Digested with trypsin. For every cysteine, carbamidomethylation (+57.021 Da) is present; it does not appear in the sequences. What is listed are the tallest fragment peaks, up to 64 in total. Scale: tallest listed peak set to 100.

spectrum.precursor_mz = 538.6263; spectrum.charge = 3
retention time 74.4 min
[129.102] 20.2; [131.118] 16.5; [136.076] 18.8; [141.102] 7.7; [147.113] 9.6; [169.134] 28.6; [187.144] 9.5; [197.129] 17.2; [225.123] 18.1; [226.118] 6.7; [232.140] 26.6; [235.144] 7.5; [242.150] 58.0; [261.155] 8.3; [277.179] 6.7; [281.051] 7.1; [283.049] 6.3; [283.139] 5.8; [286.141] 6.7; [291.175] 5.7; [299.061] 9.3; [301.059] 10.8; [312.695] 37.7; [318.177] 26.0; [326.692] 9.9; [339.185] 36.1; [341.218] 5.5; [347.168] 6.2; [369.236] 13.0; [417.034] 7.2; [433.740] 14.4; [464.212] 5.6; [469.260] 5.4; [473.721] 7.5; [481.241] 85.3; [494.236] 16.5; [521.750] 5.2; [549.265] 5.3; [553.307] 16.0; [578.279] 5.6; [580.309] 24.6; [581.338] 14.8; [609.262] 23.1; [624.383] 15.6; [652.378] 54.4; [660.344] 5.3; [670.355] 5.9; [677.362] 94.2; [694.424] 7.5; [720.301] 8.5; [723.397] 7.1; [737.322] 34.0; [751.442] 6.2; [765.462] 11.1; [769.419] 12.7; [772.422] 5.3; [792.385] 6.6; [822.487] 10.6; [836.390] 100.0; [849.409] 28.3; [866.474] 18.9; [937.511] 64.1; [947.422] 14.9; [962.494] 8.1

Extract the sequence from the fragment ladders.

With m/z 538.6263 and charge 3+, the precursor has a neutral mass of 1612.857 Da.

From the C-terminus, the y series, with water plus one proton (19.018) as its origin:
y1 147.113: +128.095 = K
y2 261.155: +114.042 = N
y3 318.177: +57.022 = G
y4 481.241: +163.064 = Y
y5 580.309: +99.068 = V
y6 677.362: +97.053 = P
y7 792.385: +115.023 = D
y8 849.409: +57.024 = G
y9 962.494: +113.085 = L/I
Step from the final y ion to the whole peptide (MH+): 651.37 = an unread stretch

b ladder, starting at 1.007 for a proton, read from the N-terminus:
b 553.307: +552.300 = an unread stretch
b 652.378: +99.071 = V
b 765.462: +113.084 = L/I
b 822.487: +57.025 = G
b 937.511: +115.024 = D

From these steps alone: <gap 552.300>VLGDPVYGNK. Mass does not tell L from I, so L stands for either.

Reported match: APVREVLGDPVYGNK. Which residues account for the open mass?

Gap 552.300 -> APVRE (552.302)
The whole peptide comes to 1612.857 Da, against 1612.857 measured.

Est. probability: 99%
Interpreted peaks:
y1-H2O: 129.10
immonium Y: 136.08
a2: 141.10
y1: 147.11
internal PV-CO: 169.13
internal PV: 197.13
y2: 261.16
internal LGD: 286.14
y3: 318.18
b6²⁺: 326.69
y6²⁺: 339.19
y4-NH3: 464.21
b9²⁺: 469.26
y4: 481.24
b5: 553.31
y5: 580.31
internal PVREV: 581.34
a6: 624.38
b6: 652.38
y6: 677.36
internal PVREVL: 694.42
y13²⁺: 723.40
b7: 765.46
y7: 792.39
b8: 822.49
y8: 849.41
b9: 937.51
y9: 962.49
Probably co-isolated: LQVQDFDGR, charge 2, m/z 539.27; its peaks: y2 232.14, b2 242.15, b3 341.22, y3 347.17, y4 494.24, y5 609.26, y6 737.32, y7 836.39